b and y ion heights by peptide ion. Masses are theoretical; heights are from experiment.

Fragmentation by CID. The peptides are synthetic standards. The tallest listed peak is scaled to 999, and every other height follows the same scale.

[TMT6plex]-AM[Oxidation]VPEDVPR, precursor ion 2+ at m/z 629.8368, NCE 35
371.240, 999 = y3+
486.267, 214 = y4+
547.311, 71 = b3+
712.362, 143 = y6+
773.406, 143 = b5+
888.433, 928 = b6+
987.502, 143 = b7+

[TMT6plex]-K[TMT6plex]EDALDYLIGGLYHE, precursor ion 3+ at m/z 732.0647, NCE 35
285.119, 130 = y2+
358.739, 40 = b2++
416.252, 340 = b3++
448.183, 60 = y3+
451.771, 30 = b4++
508.313, 70 = b5++
561.267, 20 = y4+
565.827, 819 = b6++
587.428, 10 = b1+
618.288, 40 = y5+
646.830, 30 = y11++
647.358, 430 = b7++
675.310, 190 = y6+
703.900, 869 = b8++
716.471, 40 = b2+
760.442, 450 = b9++
788.394, 250 = y7+
817.464, 999 = b11++
831.498, 40 = b3+
874.006, 819 = b12++
901.478, 40 = y8+
902.535, 30 = b4+
955.537, 609 = b13++
1015.619, 10 = b5+
1064.541, 140 = y9+
1130.646, 30 = b6+
1179.568, 20 = y10+
1292.652, 10 = y11+
1293.709, 20 = b7+
1363.689, 50 = y12+
1406.793, 10 = b8+

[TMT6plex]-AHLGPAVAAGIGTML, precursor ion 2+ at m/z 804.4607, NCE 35
301.207, 20 = b1+
438.266, 80 = b2+
473.787, 70 = b8++
509.306, 50 = b9++
537.817, 260 = b10++
551.350, 30 = b3+
591.317, 30 = y6+
594.359, 100 = b11++
608.372, 30 = b4+
622.869, 130 = b12++
654.361, 40 = y14++
662.354, 30 = y7+
673.393, 240 = b13++
705.424, 30 = b5+
733.391, 50 = y8+
738.913, 420 = b14++
776.462, 999 = b6+
875.530, 70 = b7+
946.567, 50 = b8+
1000.550, 10 = y11+
1017.604, 70 = b9+
1057.571, 10 = y12+
1074.626, 30 = b10+
1187.710, 30 = b11+

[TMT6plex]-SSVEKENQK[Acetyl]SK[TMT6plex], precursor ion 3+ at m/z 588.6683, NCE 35
317.202, 80 = b1+
376.276, 290 = y1+
380.724, 20 = b5++
381.240, 100 = y4++
404.234, 20 = b2+
438.261, 140 = y5++
445.245, 50 = b6++
463.308, 999 = y2+
502.267, 130 = b7++
502.782, 20 = y6++
503.303, 30 = b3+
566.830, 360 = y7++
631.351, 30 = y8++
632.345, 70 = b4+
633.413, 649 = y3+
651.349, 400 = b9++
680.885, 150 = y9++
694.865, 70 = b10++
724.401, 10 = y10++
760.440, 100 = b5+
761.472, 180 = y4+
875.515, 80 = y5+
889.483, 150 = b6+
1003.526, 80 = b7+
1004.557, 60 = y6+
1131.584, 50 = b8+
1132.652, 30 = y7+

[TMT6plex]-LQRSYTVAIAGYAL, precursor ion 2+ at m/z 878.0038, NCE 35
494.261, 20 = y5+
539.316, 40 = b7++
574.835, 300 = b8++
627.414, 10 = b3+
631.377, 320 = b9++
666.896, 180 = b10++
695.406, 799 = b11++
706.880, 30 = y13++
714.446, 20 = b4+
777.451, 729 = y8+
812.456, 999 = b13++
978.557, 30 = b6+
1077.625, 90 = b7+
1148.662, 90 = b8+
1261.747, 130 = b9+
1332.784, 50 = b10+
1389.805, 40 = b11+
1412.753, 20 = y13+